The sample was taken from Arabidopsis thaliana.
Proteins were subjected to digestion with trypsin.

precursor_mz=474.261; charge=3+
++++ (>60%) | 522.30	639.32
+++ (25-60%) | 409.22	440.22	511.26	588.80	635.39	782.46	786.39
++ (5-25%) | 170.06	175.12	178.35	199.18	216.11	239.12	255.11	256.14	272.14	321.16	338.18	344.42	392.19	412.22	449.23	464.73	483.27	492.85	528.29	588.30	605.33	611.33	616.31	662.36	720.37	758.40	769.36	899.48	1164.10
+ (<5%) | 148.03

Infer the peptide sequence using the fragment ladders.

Neutral precursor mass: 1419.761 Da, from m/z 474.261 at charge 3+.

y series, read from the C-terminus, beginning at water plus a proton (19.018):
y1 175.12: +156.10 = R
y2 338.18: +163.06 = Y
y3 409.22: +71.04 = A
y4 522.30: +113.08 = L/I
y5 635.39: +113.09 = L/I
y6 782.46: +147.07 = F
Subtracting the last y ion from MH+: 638.31 = an unresolved gap

b ions, from the N-terminus, starting at a proton (1.007):
b2 272.14: +271.13 = a gap (could be D + R, in either order)
b4 440.22: +168.08 = a gap (could be A + P, in either order)
b5 511.26: +71.04 = A
b6 639.32: +128.06 = Q
b7 786.39: +147.07 = F
b8 899.48: +113.09 = L/I

Putting the steps together: <271.13><168.08>AQFLLAYR. This is not a full sequence. L = Leu or Ile.

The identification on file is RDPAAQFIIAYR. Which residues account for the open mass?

The gap of 271.13 is RD, calculated 271.128.
The gap of 168.08 is PA, calculated 168.090.
Calculated mass 1419.762 Da; observed 1419.761 Da.

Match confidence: 99%
Peak annotations: y1 175.12; b2-NH3 255.11; b5²⁺ 256.14; b2 272.14; y2-NH3 321.16; y2 338.18; y3-NH3 392.19; y3 409.22; b4 440.22; b5 511.26; y4 522.30; a6 611.33; y5 635.39; b6 639.32; a7 758.40; b7-NH3 769.36; y6 782.46; b7 786.39; b8 899.48